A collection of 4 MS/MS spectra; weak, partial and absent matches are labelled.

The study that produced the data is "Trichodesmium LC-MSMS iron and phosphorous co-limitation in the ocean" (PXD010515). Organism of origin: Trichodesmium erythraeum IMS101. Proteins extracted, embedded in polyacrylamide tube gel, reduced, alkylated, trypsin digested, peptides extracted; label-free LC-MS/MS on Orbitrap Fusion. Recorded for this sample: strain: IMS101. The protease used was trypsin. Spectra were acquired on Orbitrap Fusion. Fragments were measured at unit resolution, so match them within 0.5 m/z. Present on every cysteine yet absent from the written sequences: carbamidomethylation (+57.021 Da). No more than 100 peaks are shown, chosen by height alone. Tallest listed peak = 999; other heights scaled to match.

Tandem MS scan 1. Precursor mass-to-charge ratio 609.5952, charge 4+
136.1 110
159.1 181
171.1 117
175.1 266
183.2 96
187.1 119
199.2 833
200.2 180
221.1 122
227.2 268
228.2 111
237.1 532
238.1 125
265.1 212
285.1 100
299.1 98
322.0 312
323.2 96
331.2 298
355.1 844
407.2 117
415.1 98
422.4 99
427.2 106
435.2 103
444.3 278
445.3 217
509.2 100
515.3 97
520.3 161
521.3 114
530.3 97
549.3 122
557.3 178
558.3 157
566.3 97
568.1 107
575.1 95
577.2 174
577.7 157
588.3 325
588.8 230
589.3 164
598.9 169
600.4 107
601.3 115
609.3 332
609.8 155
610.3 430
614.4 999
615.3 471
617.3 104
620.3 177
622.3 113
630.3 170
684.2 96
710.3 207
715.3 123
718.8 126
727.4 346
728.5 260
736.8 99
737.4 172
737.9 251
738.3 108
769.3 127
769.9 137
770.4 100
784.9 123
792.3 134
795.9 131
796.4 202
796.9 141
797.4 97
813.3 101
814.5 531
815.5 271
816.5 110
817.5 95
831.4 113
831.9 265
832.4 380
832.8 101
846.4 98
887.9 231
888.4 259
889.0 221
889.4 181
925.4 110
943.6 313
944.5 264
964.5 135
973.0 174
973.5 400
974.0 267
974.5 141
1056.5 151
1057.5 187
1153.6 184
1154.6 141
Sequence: LITYGLLAGDKDPIESIGLIGVR + a sodium ion in place of a proton (+21.982 Da) (site open)
ID confidence: probable, 90%
Precursor neutral mass: 2434.352 Da
Peak assignments:
Y immonium 136.1
y1+ 175.1
a2+ 199.2
b2+ 227.2
y3+ 331.2
y4-NH3+ 427.2
y4+ 444.3
b5-H2O+ 530.3
y5+ 557.3
y6+ 614.4
y6+ isotope 615.3
y7+ 727.4
y15++ 795.9
y8+ 814.5
y8+ isotope 815.5
y16++ 831.4
y17++ 887.9
y9+ 943.6
y19++ 973.5
y11+ 1153.6
y11+ isotope 1154.6

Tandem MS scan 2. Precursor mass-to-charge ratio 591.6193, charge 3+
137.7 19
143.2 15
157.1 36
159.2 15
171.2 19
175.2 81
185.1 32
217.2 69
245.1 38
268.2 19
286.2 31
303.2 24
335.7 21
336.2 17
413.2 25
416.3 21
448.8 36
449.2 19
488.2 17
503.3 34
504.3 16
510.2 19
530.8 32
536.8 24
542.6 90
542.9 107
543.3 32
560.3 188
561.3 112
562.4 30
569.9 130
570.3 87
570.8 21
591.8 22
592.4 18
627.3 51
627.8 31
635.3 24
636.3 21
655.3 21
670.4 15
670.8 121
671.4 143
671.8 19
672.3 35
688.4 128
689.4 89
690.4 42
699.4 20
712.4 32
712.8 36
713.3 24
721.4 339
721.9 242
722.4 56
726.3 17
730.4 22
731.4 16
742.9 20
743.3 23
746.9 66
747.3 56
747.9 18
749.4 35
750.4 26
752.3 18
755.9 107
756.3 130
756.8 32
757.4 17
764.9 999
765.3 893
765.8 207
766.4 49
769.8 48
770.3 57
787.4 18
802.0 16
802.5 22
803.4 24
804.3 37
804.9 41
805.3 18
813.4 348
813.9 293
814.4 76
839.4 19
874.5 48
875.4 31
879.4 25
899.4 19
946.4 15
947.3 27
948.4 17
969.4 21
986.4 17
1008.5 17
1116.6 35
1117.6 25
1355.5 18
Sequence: none found
Precursor neutral mass: 1771.836 Da

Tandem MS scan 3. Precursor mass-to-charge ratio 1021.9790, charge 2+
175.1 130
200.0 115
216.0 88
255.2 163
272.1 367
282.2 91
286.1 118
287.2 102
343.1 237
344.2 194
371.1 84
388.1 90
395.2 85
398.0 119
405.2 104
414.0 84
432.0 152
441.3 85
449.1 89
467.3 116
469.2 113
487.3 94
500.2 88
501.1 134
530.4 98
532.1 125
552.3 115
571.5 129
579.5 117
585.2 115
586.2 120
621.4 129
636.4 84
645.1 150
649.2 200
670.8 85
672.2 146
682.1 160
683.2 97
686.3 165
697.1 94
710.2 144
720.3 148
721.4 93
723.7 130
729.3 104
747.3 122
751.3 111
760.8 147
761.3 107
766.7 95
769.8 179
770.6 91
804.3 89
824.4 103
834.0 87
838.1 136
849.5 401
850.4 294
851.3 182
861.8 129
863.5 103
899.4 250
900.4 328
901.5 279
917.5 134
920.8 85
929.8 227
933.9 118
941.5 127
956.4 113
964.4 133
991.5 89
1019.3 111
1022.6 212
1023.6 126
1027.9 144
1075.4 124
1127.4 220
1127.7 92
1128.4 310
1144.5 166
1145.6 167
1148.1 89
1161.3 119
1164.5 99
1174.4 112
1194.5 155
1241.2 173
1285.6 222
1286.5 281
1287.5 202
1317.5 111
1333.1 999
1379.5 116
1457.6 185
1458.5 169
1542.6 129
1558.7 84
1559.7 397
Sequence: VVSQATGDGTYN(+0.98)EVFMAPR
ID confidence: probable, 95%
Mods: deamidation on N12; Bond coverage: 11 of 18; Precursor neutral mass: 2041.943 Da; Order not shown by the fragments: V1-S3, Q4-A5, G7-D8, G9-T10, E13-V14, F15-M16
Peak assignments:
y1+ 175.1
y2-NH3+ 255.2
y2+ 272.1
b3+ 286.1
y3+ 343.1
b5-H2O+ 467.3
b6+ 586.2
y5+ 621.4
y6+ or y13-H2O++ 720.3
y13++ 729.3
y7+ 849.5
b10-NH3+ 899.4
y8+ 964.4
y9+ 1127.4
b12+ 1194.5
y11+ 1285.6
y13+ 1457.6
y13+ isotope 1458.5
y14+ 1558.7

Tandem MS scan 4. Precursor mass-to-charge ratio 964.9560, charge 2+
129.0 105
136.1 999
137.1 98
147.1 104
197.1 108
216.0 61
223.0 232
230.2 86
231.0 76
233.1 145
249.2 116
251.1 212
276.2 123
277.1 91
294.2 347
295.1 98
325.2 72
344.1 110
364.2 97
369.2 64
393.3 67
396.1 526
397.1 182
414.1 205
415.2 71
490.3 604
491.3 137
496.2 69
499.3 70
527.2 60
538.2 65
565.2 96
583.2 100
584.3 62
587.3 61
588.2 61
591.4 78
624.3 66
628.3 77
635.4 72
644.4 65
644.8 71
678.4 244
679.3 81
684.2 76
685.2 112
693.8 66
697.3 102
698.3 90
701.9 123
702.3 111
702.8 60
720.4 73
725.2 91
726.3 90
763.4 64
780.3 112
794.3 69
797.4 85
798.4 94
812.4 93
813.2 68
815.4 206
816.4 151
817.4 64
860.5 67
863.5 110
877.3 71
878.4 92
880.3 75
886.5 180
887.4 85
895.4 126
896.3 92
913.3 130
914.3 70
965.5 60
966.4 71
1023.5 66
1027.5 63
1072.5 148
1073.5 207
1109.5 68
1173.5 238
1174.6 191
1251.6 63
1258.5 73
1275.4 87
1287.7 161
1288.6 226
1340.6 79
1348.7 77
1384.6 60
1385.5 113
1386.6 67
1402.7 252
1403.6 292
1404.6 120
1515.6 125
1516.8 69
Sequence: YSYLN(+0.98)NTGEAHSTPVFK
ID confidence: uncertain, 50%
Also possible: YSYLNN(+0.98)TGEAHSTPVFK (uncertain, 45%)
Precursor neutral mass: 1927.897 Da
Peak assignments under the best match:
y1+ 147.1
a2+ 223.0
b2-H2O+ 233.1
b2+ 251.1
y2-H2O+ 276.2
y2+ 294.2
y3+ 393.3
b3-H2O+ 396.1
b3-H2O+ isotope 397.1
b3+ 414.1
b3+ isotope 415.2
y4+ 490.3
y4+ isotope 491.3
b4+ 527.2
y11++ 587.3
y5+ 591.4
b5-H2O+ 624.3
y12++ 644.4
y6+ 678.4
y6+ isotope 679.3
y13++ 701.9
y7-H2O+ 797.4
y7-NH3+ 798.4
y7+ 815.4
y8+ 886.5
y8+ isotope 887.4
b8+ 914.3
y10+ 1072.5
y11+ 1173.5
y11+ isotope 1174.6
b11+ 1251.6
y12+ 1287.7
y13-H2O+ 1384.6
y13+ 1402.7
y14+ 1515.6
y14+ isotope 1516.8